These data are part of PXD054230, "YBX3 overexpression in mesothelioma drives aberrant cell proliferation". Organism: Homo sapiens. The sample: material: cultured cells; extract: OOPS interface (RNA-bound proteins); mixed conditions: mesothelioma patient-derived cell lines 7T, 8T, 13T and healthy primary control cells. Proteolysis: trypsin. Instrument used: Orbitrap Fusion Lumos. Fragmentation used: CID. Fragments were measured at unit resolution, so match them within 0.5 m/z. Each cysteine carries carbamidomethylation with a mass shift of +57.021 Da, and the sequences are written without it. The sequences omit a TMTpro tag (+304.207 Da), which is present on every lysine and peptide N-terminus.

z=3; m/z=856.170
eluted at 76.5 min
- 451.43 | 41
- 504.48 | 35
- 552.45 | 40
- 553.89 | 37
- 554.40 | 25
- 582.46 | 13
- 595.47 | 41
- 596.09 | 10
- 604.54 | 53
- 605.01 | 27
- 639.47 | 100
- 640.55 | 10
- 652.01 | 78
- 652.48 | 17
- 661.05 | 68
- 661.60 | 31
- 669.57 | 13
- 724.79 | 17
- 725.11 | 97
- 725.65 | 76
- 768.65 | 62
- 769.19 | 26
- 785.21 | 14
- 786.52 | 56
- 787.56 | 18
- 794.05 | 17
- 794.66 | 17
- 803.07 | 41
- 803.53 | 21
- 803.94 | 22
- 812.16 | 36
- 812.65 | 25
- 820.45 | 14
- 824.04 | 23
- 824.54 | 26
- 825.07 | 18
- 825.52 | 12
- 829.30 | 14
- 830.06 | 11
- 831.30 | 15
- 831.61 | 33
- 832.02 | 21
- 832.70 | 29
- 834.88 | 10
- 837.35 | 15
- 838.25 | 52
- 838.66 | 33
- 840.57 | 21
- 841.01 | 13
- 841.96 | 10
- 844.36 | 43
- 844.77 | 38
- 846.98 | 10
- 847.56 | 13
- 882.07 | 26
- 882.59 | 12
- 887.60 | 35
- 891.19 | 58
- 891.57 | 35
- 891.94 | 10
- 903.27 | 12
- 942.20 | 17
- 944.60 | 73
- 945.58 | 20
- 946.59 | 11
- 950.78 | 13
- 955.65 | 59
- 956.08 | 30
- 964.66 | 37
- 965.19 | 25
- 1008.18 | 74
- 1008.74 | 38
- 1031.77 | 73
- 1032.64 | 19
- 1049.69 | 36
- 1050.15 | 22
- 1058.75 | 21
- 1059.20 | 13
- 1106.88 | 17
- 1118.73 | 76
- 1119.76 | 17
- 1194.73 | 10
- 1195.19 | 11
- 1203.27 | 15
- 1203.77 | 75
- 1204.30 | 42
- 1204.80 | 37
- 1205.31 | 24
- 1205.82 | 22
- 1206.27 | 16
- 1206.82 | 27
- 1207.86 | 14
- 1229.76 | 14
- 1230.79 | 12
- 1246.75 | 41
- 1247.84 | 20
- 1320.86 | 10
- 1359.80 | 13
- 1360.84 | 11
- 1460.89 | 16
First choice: KAAQVTIQSSGTFSTK (prob. 99%)
Modifications: only the fixed ones
Molecular formula: C95[13C]21H195N23[15N]6O34
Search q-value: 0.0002
Source protein: Alpha-2-macroglobulin (A2M, Q7SIH1)
Ions assigned: y1 451.43, b4^2 504.48, y2 552.45, b5^2 553.89, b6^2 604.54, y3 639.47, y3 isotope 640.55, b7^2 661.05, b8^2 725.11, b9^2 768.65, y4 786.52, y4 isotope 787.56, b10^2 812.16, b11^2 840.57, y13^2 844.36, y5 887.60, b12^2 891.19, y6 944.60, y6 isotope 945.58, b13^2 964.66, b14^2 1008.18, y7 1031.77, y7 isotope 1032.64, b15^2 1058.75, b5 1106.88, y8 1118.73, y8 isotope 1119.76, y9 1246.75, y9 isotope 1247.84, b7 1320.86, y10 1359.80, y10 isotope 1360.84, y11 1460.89